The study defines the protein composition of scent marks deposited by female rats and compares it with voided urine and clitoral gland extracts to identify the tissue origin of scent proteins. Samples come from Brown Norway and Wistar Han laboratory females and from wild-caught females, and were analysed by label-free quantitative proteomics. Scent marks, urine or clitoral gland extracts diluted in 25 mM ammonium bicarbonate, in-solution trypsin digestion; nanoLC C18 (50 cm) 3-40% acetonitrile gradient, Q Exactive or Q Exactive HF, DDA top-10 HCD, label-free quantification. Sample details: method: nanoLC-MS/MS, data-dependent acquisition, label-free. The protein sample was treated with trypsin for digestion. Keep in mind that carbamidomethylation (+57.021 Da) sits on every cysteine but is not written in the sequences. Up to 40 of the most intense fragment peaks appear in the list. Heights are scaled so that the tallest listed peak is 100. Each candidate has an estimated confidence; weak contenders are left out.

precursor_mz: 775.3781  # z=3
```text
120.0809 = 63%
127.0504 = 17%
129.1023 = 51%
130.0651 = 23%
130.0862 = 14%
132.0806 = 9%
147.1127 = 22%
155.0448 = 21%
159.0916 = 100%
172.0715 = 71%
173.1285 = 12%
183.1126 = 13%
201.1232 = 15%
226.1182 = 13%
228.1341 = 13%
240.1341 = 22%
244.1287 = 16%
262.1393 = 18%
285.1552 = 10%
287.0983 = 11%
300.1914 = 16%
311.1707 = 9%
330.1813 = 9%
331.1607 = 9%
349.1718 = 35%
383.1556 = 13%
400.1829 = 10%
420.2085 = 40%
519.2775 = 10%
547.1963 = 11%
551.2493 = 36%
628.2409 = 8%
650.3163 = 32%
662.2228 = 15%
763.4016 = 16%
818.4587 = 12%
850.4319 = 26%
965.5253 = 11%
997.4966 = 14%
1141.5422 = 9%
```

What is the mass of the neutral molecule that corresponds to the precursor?
2323.112 Da, where the mass equals 3 times (m/z − 1.00728).

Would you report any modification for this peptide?
Nope.

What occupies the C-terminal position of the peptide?
It is lysine (K).

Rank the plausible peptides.
GNLDVDKLNGDWFSIVMASDK
Certainty: 0.99

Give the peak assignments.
{"120.0809": "imm(F)", "129.1023": "y1-H2O", "130.0862": "y1-NH3", "147.1127": "y1", "155.0448": "b2-NH3", "159.0916": "imm(W)", "172.0715": "b2", "173.1285": "internal SI-CO", "183.1126": "internal SI-H2O", "201.1232": "internal SI", "228.1341": "internal NL", "244.1287": "y2-H2O", "262.1393": "y2", "285.1552": "b3", "287.0983": "internal NGD", "300.1914": "internal SIV", "331.1607": "y3-H2O", "349.1718": "y3", "383.1556": "b4-NH3", "400.1829": "b4", "420.2085": "y4", "551.2493": "y5", "650.3163": "y6", "763.4016": "y7", "850.4319": "y8", "997.4966": "y9", "1141.5422": "b11"}

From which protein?
Lipocalin/cytosolic fatty-acid binding domain-containing protein (A0ABK0L668), residues 27 to 47; number of other genes with the same peptide: 4.

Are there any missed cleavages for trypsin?
After K7; 1 in total.